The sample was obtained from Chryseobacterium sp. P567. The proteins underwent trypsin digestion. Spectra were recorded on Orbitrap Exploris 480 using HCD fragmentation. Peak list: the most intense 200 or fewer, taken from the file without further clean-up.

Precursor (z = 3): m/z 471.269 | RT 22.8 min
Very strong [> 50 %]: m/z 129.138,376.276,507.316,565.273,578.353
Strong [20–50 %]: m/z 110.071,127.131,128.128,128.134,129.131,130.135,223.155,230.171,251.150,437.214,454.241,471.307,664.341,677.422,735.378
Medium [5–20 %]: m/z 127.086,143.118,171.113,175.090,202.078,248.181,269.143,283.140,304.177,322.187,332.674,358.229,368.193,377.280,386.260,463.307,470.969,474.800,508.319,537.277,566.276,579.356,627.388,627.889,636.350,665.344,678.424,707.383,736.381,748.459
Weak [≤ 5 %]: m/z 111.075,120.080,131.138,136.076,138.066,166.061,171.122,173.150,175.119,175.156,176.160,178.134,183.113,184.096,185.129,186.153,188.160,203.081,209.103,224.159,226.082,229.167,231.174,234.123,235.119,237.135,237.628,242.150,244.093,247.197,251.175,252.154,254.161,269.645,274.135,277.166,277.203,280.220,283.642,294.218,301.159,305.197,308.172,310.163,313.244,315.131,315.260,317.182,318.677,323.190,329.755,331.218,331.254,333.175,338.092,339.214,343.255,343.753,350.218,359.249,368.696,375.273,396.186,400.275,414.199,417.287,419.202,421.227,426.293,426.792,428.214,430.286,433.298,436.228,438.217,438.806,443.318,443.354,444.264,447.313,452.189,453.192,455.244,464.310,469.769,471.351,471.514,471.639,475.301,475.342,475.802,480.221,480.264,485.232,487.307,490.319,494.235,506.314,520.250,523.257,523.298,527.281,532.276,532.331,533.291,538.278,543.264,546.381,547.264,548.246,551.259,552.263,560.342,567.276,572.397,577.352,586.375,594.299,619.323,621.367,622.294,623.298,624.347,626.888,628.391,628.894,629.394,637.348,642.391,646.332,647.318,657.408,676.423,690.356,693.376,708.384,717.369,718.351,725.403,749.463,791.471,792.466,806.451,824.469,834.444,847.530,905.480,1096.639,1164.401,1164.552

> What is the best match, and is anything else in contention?
HIADQVAVAMK[TMT6plex], probability 0.99

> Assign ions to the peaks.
[(565.273, "b5"), (578.353, "y3"), (376.276, "y1"), (507.316, "y2"), (129.138, "reporter"), (128.128, "reporter"), (130.135, "reporter"), (664.341, "b6"), (735.378, "b7"), (127.131, "reporter"), (677.422, "y4"), (128.134, "reporter"), (129.131, "reporter"), (110.071, "imm(H)"), (251.150, "b2"), (230.171, "whole tag"), (223.155, "a2"), (437.214, "b4"), (143.118, "int VA-28"), (566.276, "b5 isotope"), (748.459, "y5"), (283.140, "b5^2+"), (579.356, "y3 isotope"), (171.113, "int VA"), (332.674, "b6^2+"), (636.350, "a6"), (508.319, "y2 isotope"), (736.381, "b7 isotope"), (665.344, "b6 isotope"), (537.277, "a5"), (322.187, "b3"), (377.280, "y1 isotope"), (678.424, "y4 isotope"), (707.383, "a7"), (304.177, "b3-18"), (368.193, "b7^2+"), (547.264, "b5-18"), (834.444, "b8"), (647.318, "b6-17"), (548.246, "b5-17"), (414.199, "int ADQV"), (646.332, "b6-18"), (315.131, "int ADQ"), (718.351, "b7-17"), (131.138, "reporter"), (333.175, "b6^2+ isotope"), (749.463, "y5 isotope"), (254.161, "y2^2+"), (438.217, "b4 isotope"), (637.348, "a6 isotope"), (274.135, "b5-18^2+"), (252.154, "b2 isotope"), (283.642, "b5^2+ isotope"), (717.369, "b7-18"), (359.249, "y1-17"), (708.384, "a7 isotope"), (419.202, "b4-18"), (560.342, "y3-18"), (428.214, "int IADQ"), (231.174, "whole tag isotope"), (806.451, "a8"), (242.150, "int AVA"), (244.093, "int DQ"), (224.159, "a2 isotope"), (323.190, "b3 isotope"), (368.696, "b7^2+ isotope"), (185.129, "int IA"), (567.276, "b5 2nd isotope"), (111.075, "imm(H) isotope"), (538.278, "a5 isotope"), (905.480, "b9"), (847.530, "y6"), (339.214, "y4^2+")]

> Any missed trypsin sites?
There are none.